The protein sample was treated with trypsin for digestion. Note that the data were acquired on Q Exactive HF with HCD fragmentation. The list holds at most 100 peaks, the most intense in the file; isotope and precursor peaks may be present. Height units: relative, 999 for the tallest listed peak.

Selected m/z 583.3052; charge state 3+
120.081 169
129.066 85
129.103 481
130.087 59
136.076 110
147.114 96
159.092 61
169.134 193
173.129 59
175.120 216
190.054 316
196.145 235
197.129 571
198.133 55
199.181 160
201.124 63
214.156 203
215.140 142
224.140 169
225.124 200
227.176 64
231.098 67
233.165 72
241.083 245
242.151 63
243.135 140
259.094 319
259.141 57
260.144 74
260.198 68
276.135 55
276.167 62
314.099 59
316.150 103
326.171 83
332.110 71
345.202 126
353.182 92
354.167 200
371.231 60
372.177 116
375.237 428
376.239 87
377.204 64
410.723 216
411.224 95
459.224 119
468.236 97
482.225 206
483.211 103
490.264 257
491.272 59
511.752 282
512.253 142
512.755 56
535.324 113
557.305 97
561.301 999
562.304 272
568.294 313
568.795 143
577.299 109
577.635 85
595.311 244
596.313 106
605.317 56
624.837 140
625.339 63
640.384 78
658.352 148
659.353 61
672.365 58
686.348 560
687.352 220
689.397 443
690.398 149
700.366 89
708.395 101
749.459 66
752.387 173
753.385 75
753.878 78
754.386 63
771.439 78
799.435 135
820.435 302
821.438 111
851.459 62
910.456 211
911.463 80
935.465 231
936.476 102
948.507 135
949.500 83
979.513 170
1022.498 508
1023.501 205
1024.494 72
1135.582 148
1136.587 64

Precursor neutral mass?
1746.894 Da, which is the difference m/z − 1.00728 multiplied by 3.

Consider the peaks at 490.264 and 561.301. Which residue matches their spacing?
Subtraction gives 71.037, which matches the residue mass of alanine (A) (71.037).

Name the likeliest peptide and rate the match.
QLEELLSDMKADVTR
Match confidence: 99%

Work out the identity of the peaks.
175.120: y1
276.167: y2
375.237: y3
490.264: y4
561.301: y5
689.397: y6
345.202: y6 2+
820.435: y7
410.723: y7 2+
935.465: y8
468.236: y8 2+
1022.498: y9
511.752: y9 2+
1135.582: y10
568.294: y10 2+
624.837: y11 2+
753.878: y13 2+
242.151: b2
259.141: y2-NH3
672.365: y6-NH3
224.140: b2-H2O
225.124: b2-NH3
353.182: b3-H2O
354.167: b3-NH3
482.225: b4-H2O
483.211: b4-NH3
595.311: b5-H2O
708.395: b6-H2O
910.456: b8-H2O
214.156: a2
577.299: precursor-H2O 3+
173.129: LS-CO internal
199.181: LL-CO internal
201.124: LS internal
215.140: LE-CO internal
227.176: LL internal
231.098: EE-CO internal
241.083: EE-H2O internal
243.135: LE internal
259.094: EE internal
260.144: MK internal
316.150: LSD internal
372.177: LEE internal
376.239: y3 isotope
411.224: y7 2+ isotope
491.272: y4 isotope
512.253: y9 2+ isotope
512.755: y9 2+ 2nd isotope
562.304: y5 isotope
568.795: y10 2+ isotope
577.635: precursor-H2O 3+ isotope
596.313: b5-H2O isotope
625.339: y11 2+ isotope
690.398: y6 isotope
754.386: y13 2+ isotope
821.438: y7 isotope
911.463: b8-H2O isotope
936.476: y8 isotope
1023.501: y9 isotope
1136.587: y10 isotope

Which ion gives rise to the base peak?
The identity of the m/z 561.301 peak is y5: the last 5 residues (ADVTR), charge 1+.

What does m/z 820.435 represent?
m/z 820.435 corresponds to y7, i.e. the last 7 residues (MKADVTR), charge 1+.

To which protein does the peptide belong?
Chromodomain-helicase-DNA-binding protein 5 (CHD5, Q8TDI0), residues 1863 to 1877; number of other genes with the same peptide: 2.